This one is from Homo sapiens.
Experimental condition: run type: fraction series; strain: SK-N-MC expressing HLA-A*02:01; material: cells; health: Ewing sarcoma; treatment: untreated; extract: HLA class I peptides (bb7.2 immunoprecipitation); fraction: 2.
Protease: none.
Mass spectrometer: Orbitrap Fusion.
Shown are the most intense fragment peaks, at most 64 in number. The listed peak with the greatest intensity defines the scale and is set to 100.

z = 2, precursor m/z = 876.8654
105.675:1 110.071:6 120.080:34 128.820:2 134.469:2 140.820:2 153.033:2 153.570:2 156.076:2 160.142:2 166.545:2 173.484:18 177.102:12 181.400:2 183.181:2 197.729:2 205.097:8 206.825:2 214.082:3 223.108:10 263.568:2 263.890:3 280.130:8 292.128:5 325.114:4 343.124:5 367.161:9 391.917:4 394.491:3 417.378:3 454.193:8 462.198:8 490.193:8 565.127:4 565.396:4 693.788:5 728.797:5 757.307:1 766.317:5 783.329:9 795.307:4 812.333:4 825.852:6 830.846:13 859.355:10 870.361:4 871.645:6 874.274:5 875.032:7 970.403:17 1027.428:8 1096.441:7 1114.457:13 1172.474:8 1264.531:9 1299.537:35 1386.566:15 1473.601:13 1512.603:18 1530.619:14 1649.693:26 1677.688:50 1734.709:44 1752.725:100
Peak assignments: 223.108 [y2 +FG]; 280.130 [y3 +G]; 367.161 [y4 +S]; 454.193 [y5 +S]; 783.329 [y9]; 343.124 [b4]; 490.193 [b5 +F]; 812.333 [b8 +GQH]; 970.403 [b10 +GT]; 1027.428 [b11 +G]; 1114.457 [b12 +S]; 1299.537 [b14 +GQ]; 1386.566 [b15 +S]; 693.788 [b15 2+]; 1473.601 [b16 +S]; 1530.619 [b17 +G]; 1677.688 [b18 +F]; 205.097 [y2-H2O]; 325.114 [b4-H2O]; 795.307 [b8-NH3]; 1096.441 [b12-H2O]; 728.797 [b16-NH3 2+]; 1512.603 [b17-H2O]; 757.307 [b17-NH3 2+]; 462.198 [a5]; 1649.693 [a18]; 1752.725 [precursor]; 292.128 [int(SGF)]; 110.071 [imm(H)]; 120.080 [imm(F)]
Ranked matches:
#1 (-17.03)-QSSGFGQHGTGSGQSSGFG [0.99]
PTMs: cyclisation to pyroglutamate on the N-terminus; Elemental formula: C72H101N23O29; Precursor error: +1.5 ppm; Cleavages seen: 11 of 18; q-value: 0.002